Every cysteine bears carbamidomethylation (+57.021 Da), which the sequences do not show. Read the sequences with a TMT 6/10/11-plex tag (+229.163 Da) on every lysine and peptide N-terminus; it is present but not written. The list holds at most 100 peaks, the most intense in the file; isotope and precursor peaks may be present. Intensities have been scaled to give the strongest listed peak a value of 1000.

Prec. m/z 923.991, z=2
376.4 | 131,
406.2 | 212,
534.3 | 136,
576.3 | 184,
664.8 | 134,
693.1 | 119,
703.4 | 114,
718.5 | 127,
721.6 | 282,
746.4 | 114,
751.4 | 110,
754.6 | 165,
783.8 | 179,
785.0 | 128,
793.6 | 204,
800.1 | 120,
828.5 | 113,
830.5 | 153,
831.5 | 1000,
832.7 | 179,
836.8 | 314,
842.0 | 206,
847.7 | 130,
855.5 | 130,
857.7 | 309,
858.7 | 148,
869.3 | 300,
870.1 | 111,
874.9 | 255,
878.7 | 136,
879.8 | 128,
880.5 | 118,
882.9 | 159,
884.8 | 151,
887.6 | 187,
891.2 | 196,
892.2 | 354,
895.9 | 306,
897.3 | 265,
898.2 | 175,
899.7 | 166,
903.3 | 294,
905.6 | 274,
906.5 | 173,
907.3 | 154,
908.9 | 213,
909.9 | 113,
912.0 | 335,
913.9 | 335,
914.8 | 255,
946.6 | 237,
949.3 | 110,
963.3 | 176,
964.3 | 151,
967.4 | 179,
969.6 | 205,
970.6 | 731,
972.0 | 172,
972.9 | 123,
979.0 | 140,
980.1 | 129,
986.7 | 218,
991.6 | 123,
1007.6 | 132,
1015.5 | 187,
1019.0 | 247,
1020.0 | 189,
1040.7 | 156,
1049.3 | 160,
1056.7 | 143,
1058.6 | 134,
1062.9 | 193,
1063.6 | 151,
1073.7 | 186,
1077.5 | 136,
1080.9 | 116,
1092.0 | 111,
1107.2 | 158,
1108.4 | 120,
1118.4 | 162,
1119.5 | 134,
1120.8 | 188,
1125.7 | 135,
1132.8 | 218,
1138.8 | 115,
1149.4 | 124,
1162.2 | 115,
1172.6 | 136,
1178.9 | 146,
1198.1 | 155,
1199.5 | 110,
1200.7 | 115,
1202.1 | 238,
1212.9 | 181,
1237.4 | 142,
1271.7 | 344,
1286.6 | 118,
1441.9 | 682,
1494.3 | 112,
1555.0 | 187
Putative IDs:
- ILADSINSEVGILCN, probability 0.35
Measured neutral mass: 1845.967 Da
Fragment assignments:
406.2  y3
576.3  y5
1118.4  y10
1172.6  b9
1271.7  b10
1441.9  b12
1555.0  b13
1119.5  y10 iso1

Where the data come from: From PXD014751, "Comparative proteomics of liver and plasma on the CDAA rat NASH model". Material from Rattus norvegicus was analysed. Conditions of this sample: strain: Han Wistar (RjHan:WI); time: 12 weeks on diet; diet: CDAA and CSAA animals mixed in one TMT plex. Enzyme: trypsin. Measured on Orbitrap Fusion Lumos (CID). MS2 resolution: low (0.5 m/z tolerance).